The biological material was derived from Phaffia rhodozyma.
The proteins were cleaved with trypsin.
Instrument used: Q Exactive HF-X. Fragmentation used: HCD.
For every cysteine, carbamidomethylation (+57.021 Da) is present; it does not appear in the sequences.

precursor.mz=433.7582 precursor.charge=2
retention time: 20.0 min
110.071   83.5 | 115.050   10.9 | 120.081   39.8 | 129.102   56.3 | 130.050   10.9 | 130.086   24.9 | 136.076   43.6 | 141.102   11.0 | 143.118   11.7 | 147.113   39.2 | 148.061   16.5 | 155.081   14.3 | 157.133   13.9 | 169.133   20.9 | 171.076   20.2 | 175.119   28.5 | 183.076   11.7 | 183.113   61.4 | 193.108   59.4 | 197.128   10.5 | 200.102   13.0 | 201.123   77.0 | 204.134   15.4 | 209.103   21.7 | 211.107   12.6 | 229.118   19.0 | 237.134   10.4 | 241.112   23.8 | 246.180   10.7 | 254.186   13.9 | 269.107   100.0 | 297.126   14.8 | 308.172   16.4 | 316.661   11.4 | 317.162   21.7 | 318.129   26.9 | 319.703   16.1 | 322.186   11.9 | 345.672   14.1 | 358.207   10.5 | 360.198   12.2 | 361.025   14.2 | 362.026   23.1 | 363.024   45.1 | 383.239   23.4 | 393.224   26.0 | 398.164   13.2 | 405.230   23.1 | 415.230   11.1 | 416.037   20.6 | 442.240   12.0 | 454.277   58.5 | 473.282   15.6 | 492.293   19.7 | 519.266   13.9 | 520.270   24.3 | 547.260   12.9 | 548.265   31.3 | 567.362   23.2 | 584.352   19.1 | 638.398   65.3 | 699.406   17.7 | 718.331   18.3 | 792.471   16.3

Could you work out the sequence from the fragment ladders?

The precursor has m/z 433.7582 and charge 2+, which gives a neutral mass of 865.502 Da.

y series, read from the C-terminus, beginning at water plus a proton (19.018):
y1 147.113: +128.095 = K
y2 246.180: +99.067 = V
y3 383.239: +137.059 = H
y4 454.277: +71.038 = A
y5 567.362: +113.085 = L/I
y6 638.398: +71.036 = A
From the last y ion to the whole peptide (MH+): 228.11 = a gap (could be D + L/I, or E + V, or M + P, in either order)

Together the steps give [228.11 Da]ALAHVK, with each open stretch written as its mass. L is written for L/I.

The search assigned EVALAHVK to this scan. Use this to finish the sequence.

228.11: EV, 228.111 by calculation
The peptide's calculated mass is 865.502 Da.

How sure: 0.99
What each peak is: imm H = 110.071, y1-H2O = 129.102, y1-NH3 = 130.086, y1 = 147.113, a2 = 201.123, b2-H2O = 211.107, b2 = 229.118, y2 = 246.180, internal-AHV = 308.172, y6(2+) = 319.703, internal-LAH = 322.186, y3 = 383.239, internal-ALAH = 393.224, y4 = 454.277, y5 = 567.362, y6 = 638.398